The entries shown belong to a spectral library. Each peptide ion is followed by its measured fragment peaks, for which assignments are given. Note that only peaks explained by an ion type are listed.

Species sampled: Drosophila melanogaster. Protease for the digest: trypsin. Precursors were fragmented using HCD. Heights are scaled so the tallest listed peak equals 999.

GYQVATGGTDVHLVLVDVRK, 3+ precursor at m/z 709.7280
101.072 674 immonium Q
110.072 300 immonium H
129.103 315 y1-18
130.087 75 y1-17
136.076 360 immonium Y
147.114 247 y1
193.098 546 a2
221.093 424 b2
349.153 830 b3
350.220 82 VHL internal
352.166 70 DVH internal
402.284 999 y3
420.227 97 a4
448.221 154 b4
517.314 127 y4
589.376 76 y10^2+
616.381 87 y5
620.309 86 b6
729.466 402 y6
754.437 248 y14^2+
804.960 122 y15^2+
805.462 222 y15^2+ isotope
828.533 334 y7
831.475 81 y16-18^2+
831.975 111 y16-18^2+ isotope
840.480 339 y16^2+
890.019 88 y17^2+
890.514 163 y17^2+ isotope
941.616 381 y8
1078.671 296 y9
Estimated confidence: 99%

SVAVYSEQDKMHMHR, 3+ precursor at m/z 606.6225
101.108 104 immonium K
110.072 56 immonium H
136.076 183 immonium Y
159.114 999 a2
175.120 190 y1
187.109 507 b2
240.135 283 b3-18
258.146 453 b3
312.179 82 y2
329.220 35 a4
339.205 55 b4-18
357.215 98 b4
443.220 98 y3
580.280 151 y4
649.792 139 y10^2+
711.321 146 y5
731.326 235 y11^2+
780.859 106 y12^2+
816.378 221 y13^2+
839.415 113 y6
1298.571 77 y10
Estimated confidence: 99%

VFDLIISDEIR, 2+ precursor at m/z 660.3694
102.056 158 immonium E
120.082 999 immonium F
173.129 86 IS-28 internal
175.120 281 y1
199.181 214 LI-28 internal
201.124 167 IS internal
219.150 453 a2
227.178 106 LI internal
229.120 93 DL internal
247.145 202 b2
288.205 139 y2
342.203 83 DLI internal
362.173 710 b3
376.188 128 FDL internal
417.247 160 y3
447.262 168 a4
475.257 223 b4
532.276 108 y4
619.307 425 y5
732.391 911 y6
845.476 648 y7
958.560 307 y8
1073.590 608 y9
Estimated confidence: 99%

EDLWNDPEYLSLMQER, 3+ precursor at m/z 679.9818
102.056 370 a1
104.054 167 immonium M
136.076 999 immonium Y
159.092 314 immonium W
175.120 297 y1
245.078 185 b2
358.164 129 b3
432.222 142 y3
563.264 639 y4
676.347 267 y5
763.380 802 y6
773.310 122 b6
876.464 336 y7
999.411 119 b8
1039.532 167 y8
Estimated confidence: 99%